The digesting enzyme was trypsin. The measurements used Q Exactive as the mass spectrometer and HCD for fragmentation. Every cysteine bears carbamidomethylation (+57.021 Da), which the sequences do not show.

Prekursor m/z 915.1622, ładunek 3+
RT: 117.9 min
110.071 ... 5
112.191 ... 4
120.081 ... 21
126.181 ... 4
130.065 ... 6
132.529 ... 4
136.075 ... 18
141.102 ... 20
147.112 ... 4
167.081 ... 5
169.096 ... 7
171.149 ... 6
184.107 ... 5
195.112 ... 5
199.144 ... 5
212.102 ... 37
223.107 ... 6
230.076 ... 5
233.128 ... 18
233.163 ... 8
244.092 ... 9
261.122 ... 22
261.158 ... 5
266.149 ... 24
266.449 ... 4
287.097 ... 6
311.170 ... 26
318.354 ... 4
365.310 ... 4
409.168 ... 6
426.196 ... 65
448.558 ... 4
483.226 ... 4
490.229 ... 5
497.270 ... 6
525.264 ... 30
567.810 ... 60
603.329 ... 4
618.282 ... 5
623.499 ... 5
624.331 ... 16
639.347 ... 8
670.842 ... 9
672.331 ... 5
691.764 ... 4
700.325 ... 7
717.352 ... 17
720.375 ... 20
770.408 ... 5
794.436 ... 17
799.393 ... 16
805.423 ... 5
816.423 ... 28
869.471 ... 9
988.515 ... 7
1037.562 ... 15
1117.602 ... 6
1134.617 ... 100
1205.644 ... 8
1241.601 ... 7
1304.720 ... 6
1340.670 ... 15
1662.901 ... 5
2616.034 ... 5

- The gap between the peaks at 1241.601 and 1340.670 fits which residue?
  The match is valine (V): gap 99.069, residue mass 99.068.

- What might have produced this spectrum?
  {"FLNDGAVVPNVDVVVAPPAPYLSYVK": "99%"}

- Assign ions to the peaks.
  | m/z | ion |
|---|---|
| 120.081 | F immonium |
| 136.075 | Y immonium |
| 141.102 | int. AP-CO |
| 147.112 | y1 |
| 169.096 | int. AP |
| 171.149 | int. VV-CO |
| 184.107 | int. PN-CO |
| 195.112 | int. PP |
| 199.144 | int. VV |
| 212.102 | int. PN |
| 230.076 | int. ND |
| 233.128 | int. PY-CO |
| 233.163 | a2 |
| 244.092 | int. DGA |
| 261.122 | int. PY |
| 261.158 | b2 |
| 266.149 | int. APP |
| 287.097 | int. NDG |
| 311.170 | int. VPN |
| 426.196 | int. PNVD |
| 490.229 | b4 |
| 525.264 | int. PNVDV |
| 567.810 | y10^2 |
| 603.329 | y11^2 |
| 618.282 | b6 |
| 624.331 | int. PNVDVV |
| 639.347 | int. PPAPYL |
| 700.325 | b7-NH3 |
| 717.352 | b7 |
| 799.393 | b8-NH3 |
| 816.423 | b8 |
| 869.471 | y7 |
| 1037.562 | y9 |
| 1117.602 | y10-NH3 |
| 1134.617 | y10 |
| 1205.644 | y11 |
| 1241.601 | b12 |
| 1304.720 | y12 |
| 1340.670 | b13 |

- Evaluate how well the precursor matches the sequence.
  Calc. m/z 915.1617, error +0.6 ppm.